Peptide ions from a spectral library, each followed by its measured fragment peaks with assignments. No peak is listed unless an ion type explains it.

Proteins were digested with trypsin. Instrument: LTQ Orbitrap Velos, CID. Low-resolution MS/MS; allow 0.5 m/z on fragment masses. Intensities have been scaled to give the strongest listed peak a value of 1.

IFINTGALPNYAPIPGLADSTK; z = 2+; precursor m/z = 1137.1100
699.5 (0.06) = b7-H2O
700.4 (0.11) = b7-NH3
701.4 (0.05) = b7-NH3 isotope
717.4 (0.04) = b7
788.4 (0.44) = y8
789.5 (0.12) = y8 isotope
812.6 (0.12) = b8-H2O
813.5 (0.31) = b8-NH3
814.4 (0.09) = b8-NH3 isotope
830.5 (0.08) = b8
998.6 (0.27) = y10
999.6 (0.14) = y10 isotope
1069.6 (0.13) = y11
1204.7 (0.08) = b11
1205.7 (0.04) = b11 isotope
1232.7 (0.03) = y12
1258.7 (0.07) = b12-NH3
1275.7 (0.16) = b12
1276.8 (0.08) = b12 isotope
1425.8 (0.03) = y14-H2O
1443.8 (1.00) = y14
1444.8 (0.78) = y14 isotope
1468.8 (0.05) = b14-NH3
1485.7 (0.28) = b14
1486.9 (0.19) = b14 isotope
1556.8 (0.13) = y15
1557.8 (0.11) = y15 isotope
1582.8 (0.06) = b15
1583.9 (0.03) = b15 isotope
1685.0 (0.06) = y17
1685.9 (0.03) = y17 isotope
1753.1 (0.03) = b17
Confidence: 0.99

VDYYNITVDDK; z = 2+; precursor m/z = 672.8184
262.0 (0.15) = y2
377.2 (0.18) = y3
378.1 (0.12) = b3
476.3 (0.18) = y4
541.3 (0.15) = b4
565.9 (0.52) = y9++
577.2 (1.00) = y5
578.3 (0.19) = y5 isotope
637.1 (0.14) = b5-H2O
664.0 (0.81) = parent-H2O++
690.4 (0.32) = y6
691.4 (0.13) = y6 isotope
751.3 (0.17) = b6-NH3
768.2 (0.33) = b6
769.3 (0.12) = b6 isotope
804.4 (0.70) = y7
950.4 (0.14) = b8-H2O or y8-NH3
967.4 (0.39) = y8
1130.5 (0.45) = y9
1131.6 (0.27) = y9 isotope
Confidence: 0.99

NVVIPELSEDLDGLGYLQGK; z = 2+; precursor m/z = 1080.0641
426.3 (0.13) = b4
665.4 (0.11) = y6
835.4 (0.18) = y8 or b8-NH3
852.5 (0.18) = b8
867.6 (1.00) = y16++
924.5 (0.39) = y17++
964.6 (0.09) = b9-NH3 or y18-H2O++
1063.6 (0.14) = y10
1178.6 (0.11) = y11
1179.8 (0.11) = y11 isotope
1290.6 (0.11) = y12-NH3
1307.7 (0.09) = y12
1324.7 (0.10) = b12
1325.7 (0.09) = b12 isotope
1494.8 (0.17) = b14
1495.8 (0.15) = b14 isotope
1714.9 (0.10) = b16
1716.9 (0.13) = y16-NH3
1733.9 (0.68) = y16
1827.9 (0.13) = b17
Confidence: 0.99

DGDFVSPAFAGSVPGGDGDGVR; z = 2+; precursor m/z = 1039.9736
503.2 (0.04) = y5
621.2 (0.04) = b6
658.3 (0.14) = y7-NH3
789.3 (0.04) = b8
829.4 (1.00) = y9
830.4 (0.37) = y9 isotope
896.5 (0.04) = y19++
918.4 (0.04) = b9-H2O
928.5 (0.08) = y10
936.5 (0.09) = b9
1007.5 (0.15) = b10
1015.5 (0.07) = y11
1016.5 (0.05) = y11 isotope
1072.5 (0.21) = y12
1073.4 (0.11) = y12 isotope
1133.5 (0.08) = b12-H2O
1134.6 (0.05) = b12-H2O isotope
1143.6 (0.20) = y13
1144.6 (0.07) = y13 isotope
1151.5 (0.04) = b12
1232.4 (0.28) = b13-H2O
1233.6 (0.18) = b13-H2O isotope
1290.6 (0.10) = y14
1291.7 (0.05) = y14 isotope
1343.7 (0.04) = y15-H2O
1458.7 (0.26) = y16
1459.7 (0.20) = y16 isotope
1461.7 (0.04) = b16
1545.8 (0.17) = y17
1546.7 (0.11) = y17 isotope
Confidence: 0.99

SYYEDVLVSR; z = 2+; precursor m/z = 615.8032
223.0 (0.23) = a2
251.1 (0.15) = b2
262.1 (0.14) = y2
361.2 (0.30) = y3
414.2 (0.12) = b3
474.3 (0.46) = y4
490.8 (0.34) = y8++
525.1 (0.08) = b4-H2O
543.2 (0.13) = b4
572.3 (0.11) = y9++
573.4 (0.14) = y5
606.6 (0.85) = parent-H2O++
640.3 (0.08) = b5-H2O
658.2 (0.08) = b5
688.5 (0.44) = y6
757.4 (0.29) = b6
817.5 (0.57) = y7
852.4 (0.09) = b7-H2O
870.2 (0.26) = b7
871.3 (0.06) = b7 isotope
951.5 (0.10) = b8-H2O
969.5 (0.28) = b8
980.5 (1.00) = y8
1056.5 (0.07) = b9
Confidence: 0.99

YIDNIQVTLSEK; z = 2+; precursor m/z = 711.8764
249.1 (0.20) = a2
277.1 (0.09) = b2
363.1 (0.15) = y3
392.2 (0.07) = b3
476.3 (0.12) = y4
489.2 (0.11) = b4-NH3
506.1 (0.10) = b4
574.2 (0.16) = y10++
577.3 (0.42) = y5
578.3 (0.07) = y5 isotope
591.3 (0.08) = a5
601.2 (0.04) = b5-H2O
602.3 (0.23) = b5-NH3
619.2 (0.31) = b5
620.3 (0.07) = b5 isotope
630.4 (0.05) = y11++
676.4 (0.33) = y6
677.3 (0.17) = y6 isotope
730.3 (0.07) = b6-NH3
747.4 (0.05) = b6
786.4 (0.07) = y7-H2O
787.4 (0.10) = y7-NH3
788.4 (0.04) = y7-NH3 isotope
804.4 (1.00) = y7
805.4 (0.26) = y7 isotope
846.3 (0.13) = b7
917.5 (0.18) = y8
918.5 (0.05) = y8 isotope
930.4 (0.06) = b8-NH3
947.5 (0.06) = b8
1031.5 (0.16) = y9
1042.5 (0.04) = b9-H2O
1043.5 (0.05) = b9-NH3
1060.5 (0.06) = b9
1129.5 (0.09) = b10-H2O or y10-NH3
1146.5 (0.79) = y10
Confidence: 0.99